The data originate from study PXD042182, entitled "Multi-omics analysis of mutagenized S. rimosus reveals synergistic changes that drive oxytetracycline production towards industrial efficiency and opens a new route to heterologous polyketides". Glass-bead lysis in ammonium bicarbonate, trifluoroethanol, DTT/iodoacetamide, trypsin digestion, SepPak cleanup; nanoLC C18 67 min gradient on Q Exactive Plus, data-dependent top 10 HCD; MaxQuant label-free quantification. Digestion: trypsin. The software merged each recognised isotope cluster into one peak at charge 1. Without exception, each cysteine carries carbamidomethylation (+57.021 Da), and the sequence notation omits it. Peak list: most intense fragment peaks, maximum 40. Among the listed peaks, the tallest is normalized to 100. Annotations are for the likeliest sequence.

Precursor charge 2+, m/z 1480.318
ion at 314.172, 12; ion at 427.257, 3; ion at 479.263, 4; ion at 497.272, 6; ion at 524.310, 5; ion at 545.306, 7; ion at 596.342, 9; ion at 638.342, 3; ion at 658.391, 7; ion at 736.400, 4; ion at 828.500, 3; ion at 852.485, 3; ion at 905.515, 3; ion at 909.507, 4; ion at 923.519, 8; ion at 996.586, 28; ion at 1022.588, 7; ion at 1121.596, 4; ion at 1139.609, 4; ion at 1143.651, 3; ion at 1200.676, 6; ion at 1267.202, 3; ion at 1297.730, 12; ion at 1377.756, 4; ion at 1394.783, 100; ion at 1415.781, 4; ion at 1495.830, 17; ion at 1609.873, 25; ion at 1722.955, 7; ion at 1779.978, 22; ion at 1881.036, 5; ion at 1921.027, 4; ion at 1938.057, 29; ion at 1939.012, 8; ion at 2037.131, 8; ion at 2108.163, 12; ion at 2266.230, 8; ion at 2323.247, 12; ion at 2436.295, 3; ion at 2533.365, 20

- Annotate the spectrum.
  y5 (545.306) | y6 +I (658.391) | y8 +AV (828.500) | y10 +PA (996.586) | y11 +F (1143.651) | y12 +G (1200.676) | y13 +P (1297.730) | y14 +P (1394.783) | y15 +T (1495.830) | y16 +N (1609.873) | y17 +I (1722.955) | y18 +G (1779.978) | y19 +T (1881.036) | y20 +G (1938.057) | y21 +V (2037.131) | y22 +A (2108.163) | y24 +GT (2266.230) | y25 +G (2323.247) | y27 +PL (2533.365) | y27^2 (1267.202) | b3 +LAE (314.172) | b4 +L (427.257) | b5 +P (524.310) | b9 (852.485) | b10 +A (923.519) | b11 +V (1022.588) | y14-NH3 (1377.756) | y20-NH3 (1921.027) | b10-H2O (905.515) | int PLGGTA (497.272)

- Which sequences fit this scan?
  LAELPLGGTAVGTGINTPPGFPAAVIAEVAR (confidence 99%)

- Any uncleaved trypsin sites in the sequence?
  None.

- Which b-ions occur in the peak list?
  b3, b4, b5, b9, b10 and b11.